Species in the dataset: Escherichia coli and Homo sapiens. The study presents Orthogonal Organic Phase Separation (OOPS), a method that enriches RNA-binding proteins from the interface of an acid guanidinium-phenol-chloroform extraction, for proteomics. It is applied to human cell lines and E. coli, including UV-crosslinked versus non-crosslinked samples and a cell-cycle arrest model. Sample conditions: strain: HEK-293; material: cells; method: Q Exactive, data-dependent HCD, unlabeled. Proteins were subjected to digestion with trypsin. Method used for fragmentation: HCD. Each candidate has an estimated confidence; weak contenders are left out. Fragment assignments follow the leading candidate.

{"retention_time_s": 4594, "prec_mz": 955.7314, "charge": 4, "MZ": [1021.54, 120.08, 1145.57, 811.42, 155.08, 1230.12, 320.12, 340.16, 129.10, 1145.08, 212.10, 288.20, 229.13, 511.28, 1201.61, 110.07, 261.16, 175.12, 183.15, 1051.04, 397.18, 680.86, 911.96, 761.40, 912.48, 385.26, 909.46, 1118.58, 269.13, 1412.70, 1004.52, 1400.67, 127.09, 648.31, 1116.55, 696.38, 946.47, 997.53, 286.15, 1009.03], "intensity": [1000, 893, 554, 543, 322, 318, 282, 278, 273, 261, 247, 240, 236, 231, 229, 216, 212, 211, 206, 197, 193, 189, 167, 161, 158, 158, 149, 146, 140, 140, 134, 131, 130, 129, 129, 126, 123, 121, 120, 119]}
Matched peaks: immonium H = 110.07, immonium F = 120.08, internal-GP-CO = 127.09, y1-H2O = 129.10, internal-GP = 155.08, internal-GPG = 212.10, y2 = 261.16, internal-GPGG = 269.13, internal-ER = 286.15, b3 = 320.12, internal-PGGQ = 340.16, y9++ = 511.28, internal-PIDANH = 648.31, y13++ = 680.86, y6 = 696.38, y9-NH3 = 1004.52, y9 = 1021.54, b20++ = 1051.04, b21++ = 1116.55, b22++ = 1145.08, b22++ 13C = 1145.57, b23++ = 1201.61, b24++ = 1230.12, y14-NH3 = 1400.67, b12 = 1412.70
Sequence: GDFFPPERPQQLPHGLGGIGMGLGPGGQPIDANHLNK picked at isotope +1 (confidence 85%)
Modifications: none; Molecular formula: C170H260N50O49S; Matched intensity: 70%; From protein: Heterogeneous nuclear ribonucleoprotein M (HNRNPM, P52272); Species: Homo sapiens; Neutral mass: 3818.896 Da (M+1 peak); Residues whose order the peaks leave open: G1-F3, F4-L12, P13-G20, P25-Q28, P29-D31, A32-L35, N36-K37